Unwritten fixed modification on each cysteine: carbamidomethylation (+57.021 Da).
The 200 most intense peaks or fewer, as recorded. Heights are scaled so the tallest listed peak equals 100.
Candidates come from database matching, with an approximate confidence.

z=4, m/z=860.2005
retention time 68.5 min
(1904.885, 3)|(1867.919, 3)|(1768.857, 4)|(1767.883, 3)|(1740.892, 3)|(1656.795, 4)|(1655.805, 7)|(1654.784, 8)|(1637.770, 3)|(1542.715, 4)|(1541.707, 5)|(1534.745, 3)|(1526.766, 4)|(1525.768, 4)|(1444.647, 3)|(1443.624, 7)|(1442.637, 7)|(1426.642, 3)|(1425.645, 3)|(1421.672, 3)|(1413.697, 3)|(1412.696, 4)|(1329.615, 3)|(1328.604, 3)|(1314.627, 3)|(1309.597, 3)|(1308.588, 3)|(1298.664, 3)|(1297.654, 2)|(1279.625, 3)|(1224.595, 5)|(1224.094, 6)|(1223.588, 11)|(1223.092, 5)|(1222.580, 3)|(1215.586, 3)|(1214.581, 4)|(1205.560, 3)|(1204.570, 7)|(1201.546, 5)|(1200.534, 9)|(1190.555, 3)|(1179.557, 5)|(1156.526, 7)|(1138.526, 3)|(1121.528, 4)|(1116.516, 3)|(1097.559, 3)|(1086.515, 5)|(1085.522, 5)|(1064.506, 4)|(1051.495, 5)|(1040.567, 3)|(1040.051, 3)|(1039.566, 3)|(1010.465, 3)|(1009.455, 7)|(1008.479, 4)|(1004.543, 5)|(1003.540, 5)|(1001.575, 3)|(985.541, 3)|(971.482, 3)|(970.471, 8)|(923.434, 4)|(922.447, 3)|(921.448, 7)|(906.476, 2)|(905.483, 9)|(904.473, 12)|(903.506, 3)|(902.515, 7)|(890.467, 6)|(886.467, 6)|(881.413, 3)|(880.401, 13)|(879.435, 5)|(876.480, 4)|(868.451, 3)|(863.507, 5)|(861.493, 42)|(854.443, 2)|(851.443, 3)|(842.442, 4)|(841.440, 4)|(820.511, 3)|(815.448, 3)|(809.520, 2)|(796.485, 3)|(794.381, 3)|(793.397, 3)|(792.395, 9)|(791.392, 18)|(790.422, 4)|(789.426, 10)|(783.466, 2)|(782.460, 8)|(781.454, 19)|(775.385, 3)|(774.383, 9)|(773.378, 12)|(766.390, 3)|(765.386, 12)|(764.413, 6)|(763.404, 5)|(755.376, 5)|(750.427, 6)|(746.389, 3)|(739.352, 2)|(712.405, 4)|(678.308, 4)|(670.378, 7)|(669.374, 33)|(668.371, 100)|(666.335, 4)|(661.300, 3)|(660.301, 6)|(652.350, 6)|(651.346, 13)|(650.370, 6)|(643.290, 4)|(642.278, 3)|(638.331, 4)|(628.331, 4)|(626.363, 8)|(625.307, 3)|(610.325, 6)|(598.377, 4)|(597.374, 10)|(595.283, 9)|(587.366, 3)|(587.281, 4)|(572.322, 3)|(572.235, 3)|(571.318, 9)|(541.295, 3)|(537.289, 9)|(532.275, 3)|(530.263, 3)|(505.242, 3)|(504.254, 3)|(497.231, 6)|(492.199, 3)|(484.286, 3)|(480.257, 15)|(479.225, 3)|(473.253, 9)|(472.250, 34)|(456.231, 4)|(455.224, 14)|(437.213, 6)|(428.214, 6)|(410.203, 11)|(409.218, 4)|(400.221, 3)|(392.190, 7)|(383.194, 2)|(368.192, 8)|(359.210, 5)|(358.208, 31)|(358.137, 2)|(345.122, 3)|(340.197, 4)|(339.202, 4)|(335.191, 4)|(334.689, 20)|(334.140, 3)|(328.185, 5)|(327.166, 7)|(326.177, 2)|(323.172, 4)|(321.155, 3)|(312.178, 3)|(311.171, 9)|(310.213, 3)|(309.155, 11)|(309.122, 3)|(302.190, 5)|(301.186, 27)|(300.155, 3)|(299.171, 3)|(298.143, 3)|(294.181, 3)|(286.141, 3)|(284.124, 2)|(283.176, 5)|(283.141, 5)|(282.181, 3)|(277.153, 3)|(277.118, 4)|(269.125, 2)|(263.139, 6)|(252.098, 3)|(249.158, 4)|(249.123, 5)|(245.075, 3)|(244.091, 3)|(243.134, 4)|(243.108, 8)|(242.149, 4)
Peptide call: LPAGTTSYLVNQDDEEDLRLVDLVIPVNGPGK
Confidence: 90%
Calculated mass: 3436.7726 Da
Error: +0.1 ppm
Explained intensity: 45%
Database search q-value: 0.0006
Precursor neutral mass: 3436.773 Da
Stretches of unproven order: L1-A3, N11-D13, D14-L23, P30-K32
Explained peaks: 301.186 -> y3 | 358.208 -> y4 | 472.250 -> y5 | 571.318 -> y6 | 668.371 -> y7 | 334.689 -> y7++ | 781.454 -> y8 | 1039.566 -> y19++ | 282.181 -> b3 | 339.202 -> b4 | 541.295 -> b6 | 628.331 -> b7 | 791.392 -> b8 | 904.473 -> b9 | 1003.540 -> b10 | 1279.625 -> b23++ | 283.176 -> y3-H2O | 340.197 -> y4-H2O | 455.224 -> y5-NH3 | 651.346 -> y7-NH3 | 326.177 -> y7-NH3++ | 773.378 -> b8-H2O | 886.467 -> b9-H2O | 985.541 -> b10-H2O | 1214.581 -> b22-NH3++ | 876.480 -> a9 | 243.108 -> internal NQ | 244.091 -> internal QD | 245.075 -> internal DE | 249.158 -> internal YL-CO | 269.125 -> internal NGP | 277.153 -> internal YL | 310.213 -> internal VIP | 311.171 -> internal PVN | 327.166 -> internal PAGT | 328.185 -> internal LVD | 358.137 -> internal NQD | 368.192 -> internal PVNG | 428.214 -> internal PAGTT | 484.286 -> internal RLVD | 302.190 -> y3 isotope | 335.191 -> y7++ isotope | 359.210 -> y4 isotope | 456.231 -> y5-NH3 isotope | 473.253 -> y5 isotope | 572.322 -> y6 isotope | 652.350 -> y7-NH3 isotope | 669.374 -> y7 isotope | 670.378 -> y7 2nd isotope | 774.383 -> b8-H2O isotope | 775.385 -> b8-H2O 2nd isotope | 782.460 -> y8 isotope | 783.466 -> y8 2nd isotope | 792.395 -> b8 isotope | 793.397 -> b8 2nd isotope | 905.483 -> b9 isotope | 1004.543 -> b10 isotope

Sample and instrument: The protease here was trypsin. Note that fragmentation was by HCD.